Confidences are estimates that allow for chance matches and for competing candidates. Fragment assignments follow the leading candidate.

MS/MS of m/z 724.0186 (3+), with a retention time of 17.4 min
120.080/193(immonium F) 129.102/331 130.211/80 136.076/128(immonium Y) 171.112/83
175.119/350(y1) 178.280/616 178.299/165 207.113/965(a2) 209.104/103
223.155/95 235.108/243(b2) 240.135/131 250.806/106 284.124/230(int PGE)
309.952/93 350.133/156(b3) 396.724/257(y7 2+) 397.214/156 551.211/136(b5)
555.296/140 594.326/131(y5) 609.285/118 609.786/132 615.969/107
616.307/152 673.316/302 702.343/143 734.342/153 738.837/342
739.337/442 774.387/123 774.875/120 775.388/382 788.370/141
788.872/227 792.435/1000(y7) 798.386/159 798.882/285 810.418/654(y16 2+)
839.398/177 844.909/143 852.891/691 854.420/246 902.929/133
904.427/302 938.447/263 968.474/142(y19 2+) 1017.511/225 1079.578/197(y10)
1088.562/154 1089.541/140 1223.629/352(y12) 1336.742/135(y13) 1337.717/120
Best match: SFDNSPGELGSSSLPTAGYKR
Confidence in the match: 0.90
Elemental formula: C93H144N26O34
Matched intensity: 40%
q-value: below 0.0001
Source protein: Protein AF-10 (Mllt10, O54826)
Position in protein: 432-452
Organism: Mus musculus
Residues whose order the peaks leave open: S1-F2, N4-S5, P6-E8, G10-S11, S12-L14, P15-T16, A17-K20

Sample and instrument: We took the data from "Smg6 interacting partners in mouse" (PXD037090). Sample species: Mus musculus. Experimental condition: material: chromatoid body from testis; genotype: control (Smg6 floxed, Ngn3-Cre negative); extract: DDX4 immunoprecipitation (chromatoid body isolation). The protease used was trypsin. Which instrument and fragmentation? LTQ Orbitrap Elite and HCD.